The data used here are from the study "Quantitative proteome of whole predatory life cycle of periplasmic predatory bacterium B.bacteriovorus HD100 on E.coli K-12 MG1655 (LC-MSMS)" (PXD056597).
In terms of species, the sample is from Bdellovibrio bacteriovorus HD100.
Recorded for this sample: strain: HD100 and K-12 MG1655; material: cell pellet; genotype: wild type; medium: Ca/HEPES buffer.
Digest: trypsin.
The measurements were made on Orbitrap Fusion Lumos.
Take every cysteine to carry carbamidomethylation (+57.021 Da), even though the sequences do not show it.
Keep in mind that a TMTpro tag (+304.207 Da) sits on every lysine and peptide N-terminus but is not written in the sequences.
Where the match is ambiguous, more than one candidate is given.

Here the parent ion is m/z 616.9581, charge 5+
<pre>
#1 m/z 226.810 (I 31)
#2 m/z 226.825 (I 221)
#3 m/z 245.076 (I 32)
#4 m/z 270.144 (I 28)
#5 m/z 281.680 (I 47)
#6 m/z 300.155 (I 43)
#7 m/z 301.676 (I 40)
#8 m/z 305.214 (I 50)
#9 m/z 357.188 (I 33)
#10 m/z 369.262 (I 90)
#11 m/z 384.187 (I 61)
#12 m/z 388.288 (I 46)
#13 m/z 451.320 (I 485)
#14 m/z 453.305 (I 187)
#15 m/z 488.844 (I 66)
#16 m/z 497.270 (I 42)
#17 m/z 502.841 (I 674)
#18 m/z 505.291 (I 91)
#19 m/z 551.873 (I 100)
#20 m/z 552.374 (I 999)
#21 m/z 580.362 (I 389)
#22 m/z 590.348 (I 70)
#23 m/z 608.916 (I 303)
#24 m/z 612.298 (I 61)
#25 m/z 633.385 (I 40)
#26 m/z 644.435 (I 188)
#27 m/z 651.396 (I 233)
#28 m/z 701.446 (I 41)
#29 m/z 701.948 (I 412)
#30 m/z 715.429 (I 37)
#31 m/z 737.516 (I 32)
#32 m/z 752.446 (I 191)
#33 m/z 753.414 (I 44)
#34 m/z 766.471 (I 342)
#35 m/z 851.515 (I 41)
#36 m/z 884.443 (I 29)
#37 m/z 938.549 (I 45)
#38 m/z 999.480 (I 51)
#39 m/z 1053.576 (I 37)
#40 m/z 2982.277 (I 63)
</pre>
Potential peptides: {"KPAVVLADEPTANLDSVTAEK": "99%"}
Modifications: only the fixed ones | Formula: C118[13C]21H233N27[15N]6O43 | Calculated monoisotopic mass: 3079.7587 Da | Precursor mass error: -1.5 ppm | From protein: ABC transporter, ATP-binding protein (lolD2, Q6MIJ0) | Position in protein: 162-182 | Precursor neutral mass: 3079.754 Da | Order not shown by the fragments: P2-A3, P10-L14
Peaks accounted for:
  245.076 int(DE)
  270.144 int(PTA)
  281.680 y2-H2O^2
  300.155 int(LAD)
  305.214 intact tag
  369.262 b1^2
  384.187 int(PTAN)
  451.320 y1
  453.305 b3^2
  497.270 int(PTANL)
  502.841 b4^2
  552.374 b5^2
  580.362 y2
  608.916 b6^2
  612.298 int(PTANLD)
  633.385 y3-H2O
  644.435 b7^2
  651.396 y3
  701.948 b8^2
  737.516 b1
  752.446 y4
  766.471 b9^2
  851.515 y5
  938.549 y6
  1053.576 y7